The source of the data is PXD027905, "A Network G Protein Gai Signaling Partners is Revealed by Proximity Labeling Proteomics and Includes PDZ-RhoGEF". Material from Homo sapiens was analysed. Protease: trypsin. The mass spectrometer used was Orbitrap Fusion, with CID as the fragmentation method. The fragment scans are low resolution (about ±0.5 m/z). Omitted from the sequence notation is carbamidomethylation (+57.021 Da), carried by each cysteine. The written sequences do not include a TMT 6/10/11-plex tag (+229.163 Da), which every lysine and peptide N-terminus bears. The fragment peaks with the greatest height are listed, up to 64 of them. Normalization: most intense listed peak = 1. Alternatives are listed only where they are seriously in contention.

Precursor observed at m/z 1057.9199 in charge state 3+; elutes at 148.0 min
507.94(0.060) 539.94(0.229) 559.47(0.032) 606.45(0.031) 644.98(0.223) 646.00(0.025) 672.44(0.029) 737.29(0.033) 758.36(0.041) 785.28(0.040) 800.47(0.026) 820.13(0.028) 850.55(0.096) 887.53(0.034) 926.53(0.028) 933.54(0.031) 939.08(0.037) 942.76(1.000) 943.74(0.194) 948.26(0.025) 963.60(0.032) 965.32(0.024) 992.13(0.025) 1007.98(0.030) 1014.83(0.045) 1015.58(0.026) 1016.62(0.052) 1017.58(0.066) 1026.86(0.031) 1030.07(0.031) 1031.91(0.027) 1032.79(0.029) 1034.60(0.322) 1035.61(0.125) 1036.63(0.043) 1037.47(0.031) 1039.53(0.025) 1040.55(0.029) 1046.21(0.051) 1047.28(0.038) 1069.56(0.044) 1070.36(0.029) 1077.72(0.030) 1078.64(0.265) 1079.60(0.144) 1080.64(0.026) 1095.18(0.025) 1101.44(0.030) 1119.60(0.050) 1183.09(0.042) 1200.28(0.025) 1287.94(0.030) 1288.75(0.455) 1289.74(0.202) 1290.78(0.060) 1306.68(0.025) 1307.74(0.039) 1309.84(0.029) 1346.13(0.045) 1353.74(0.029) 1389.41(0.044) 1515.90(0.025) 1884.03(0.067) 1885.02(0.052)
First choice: SEIIQSFPPLDSLNLPLPPVDFM[+15.9949]K (0.90)
Modifications: oxidation on M23 | Elemental formula: C142[13C]8H237N29[15N]2O41S | Precursor error: +1.1 ppm | Share of listed intensity explained: 68% | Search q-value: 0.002 | Protein: Protein EVI2B (EVI2B, P34910) | Taxon: Homo sapiens | Precursor neutral mass: 3170.738 Da | Order not shown by the fragments: S1-I3, P8-L13, N14-L15, P16-L17, P18-V20, D21-K24
Peaks accounted for: 539.94 y7^2, 559.47 b3, 644.98 y9^2, 672.44 b4, 785.28 y4, 800.47 b5, 887.53 b6, 933.54 b15-18^2, 942.76 b15^2, 1016.62 b7-18, 1017.58 b7-17, 1034.60 b7, 1035.61 b7 isotope, 1069.56 y17^2, 1078.64 y7, 1079.60 y7 isotope, 1288.75 y9, 1289.74 y9 isotope, 1515.90 y11, 1884.03 b15, 1885.02 b15 isotope